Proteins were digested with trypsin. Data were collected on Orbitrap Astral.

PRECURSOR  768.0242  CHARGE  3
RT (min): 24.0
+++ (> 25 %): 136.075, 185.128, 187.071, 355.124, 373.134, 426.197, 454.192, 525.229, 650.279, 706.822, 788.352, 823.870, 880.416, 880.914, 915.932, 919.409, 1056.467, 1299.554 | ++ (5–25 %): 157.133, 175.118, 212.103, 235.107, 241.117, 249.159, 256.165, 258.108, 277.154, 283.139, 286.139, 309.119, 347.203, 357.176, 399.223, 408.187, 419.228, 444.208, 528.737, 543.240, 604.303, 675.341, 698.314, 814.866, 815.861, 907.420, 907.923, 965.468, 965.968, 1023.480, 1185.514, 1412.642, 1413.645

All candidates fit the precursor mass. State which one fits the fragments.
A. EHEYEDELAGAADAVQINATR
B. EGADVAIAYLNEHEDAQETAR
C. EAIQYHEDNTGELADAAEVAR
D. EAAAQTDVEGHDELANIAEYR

Answer B: EGADVAIAYLNEHEDAQETAR. b and y ion matches: 2 for A, 21 for B, 1 for C and 1 for D.

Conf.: 0.99
Peak labels:
136.075: imm(Y)
157.133: int AI-CO
175.118: y1
185.128: int AI
187.071: b2
235.107: int AY
249.159: int YL-CO
256.165: int AIA
258.108: b3
277.154: int YL
286.139: int ADV
347.203: y3
355.124: b4-H2O
357.176: int LNE
373.134: b4
399.223: int DVAI
419.228: int AIAY
454.192: b5-H2O
525.229: b6-H2O
528.737: y9^2
543.240: b6
604.303: y5
650.279: y11^2
675.341: y6
698.314: y12-NH3^2
706.822: y12^2
788.352: y13^2
814.866: y14-H2O^2
823.870: y14^2
880.416: y15^2
907.420: y16-NH3^2
907.923: y16-NH3^2+i
915.932: y16^2
919.409: y8
965.468: y17^2
965.968: y17^2+i
1056.467: y9
1185.514: y10
1299.554: y11
1412.642: y12
1413.645: y12+i